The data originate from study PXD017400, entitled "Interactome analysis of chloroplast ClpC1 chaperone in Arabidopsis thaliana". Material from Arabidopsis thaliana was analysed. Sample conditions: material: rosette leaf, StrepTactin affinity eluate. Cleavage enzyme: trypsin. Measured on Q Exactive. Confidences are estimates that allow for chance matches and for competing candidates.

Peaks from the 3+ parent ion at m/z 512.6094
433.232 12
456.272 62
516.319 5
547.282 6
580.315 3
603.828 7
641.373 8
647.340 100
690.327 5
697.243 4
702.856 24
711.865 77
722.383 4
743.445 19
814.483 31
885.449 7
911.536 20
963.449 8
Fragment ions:
580.315 y4
433.232 y6++
547.282 y8++
603.828 y9++
647.340 y10++
711.865 y11++
963.449 y7-NH3
702.856 y11-H2O++
Best match: IESLIDREYLER (0.99)
Modified residues: none
Formula: C67H110N18O23
Calculated mass: 1534.7991 Da
Precursor mass error: +4.7 ppm
Bonds covered: 6 of 11
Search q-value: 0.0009
Precursor neutral mass: 1534.806 Da